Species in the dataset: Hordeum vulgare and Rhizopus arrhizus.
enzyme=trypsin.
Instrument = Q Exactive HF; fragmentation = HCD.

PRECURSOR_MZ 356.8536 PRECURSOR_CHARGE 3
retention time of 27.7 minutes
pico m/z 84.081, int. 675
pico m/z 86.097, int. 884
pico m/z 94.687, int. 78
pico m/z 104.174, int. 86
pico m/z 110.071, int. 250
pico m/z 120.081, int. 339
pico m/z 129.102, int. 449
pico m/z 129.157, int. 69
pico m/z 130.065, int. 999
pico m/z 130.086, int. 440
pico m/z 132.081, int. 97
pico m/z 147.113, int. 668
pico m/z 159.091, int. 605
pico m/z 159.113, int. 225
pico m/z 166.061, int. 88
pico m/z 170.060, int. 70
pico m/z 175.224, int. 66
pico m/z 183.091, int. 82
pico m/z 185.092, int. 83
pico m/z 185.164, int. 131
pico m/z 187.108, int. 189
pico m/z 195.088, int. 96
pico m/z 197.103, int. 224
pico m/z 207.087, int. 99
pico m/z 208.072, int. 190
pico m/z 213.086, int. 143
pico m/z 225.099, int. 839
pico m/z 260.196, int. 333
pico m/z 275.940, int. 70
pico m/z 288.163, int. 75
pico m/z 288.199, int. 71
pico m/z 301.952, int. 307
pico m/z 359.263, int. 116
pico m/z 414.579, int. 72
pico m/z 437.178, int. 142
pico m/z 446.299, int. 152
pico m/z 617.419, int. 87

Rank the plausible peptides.
SHPDWSVLK
Reliability: 99%
Competing matches: none in contention

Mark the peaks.
84.081 immonium K-NH3; 86.097 immonium L/I; 110.071 immonium H; 129.102 y(1)-H2O; 130.086 y(1)-NH3; 147.113 y(1); 159.091 immonium W; 159.113 int(SV-CO); 185.092 int(PD-CO); 187.108 int(SV); 197.103 a(2); 207.087 b(2)-H2O; 213.086 int(PD); 225.099 b(2); 260.196 y(2); 359.263 y(3); 437.178 b(4); 446.299 y(4)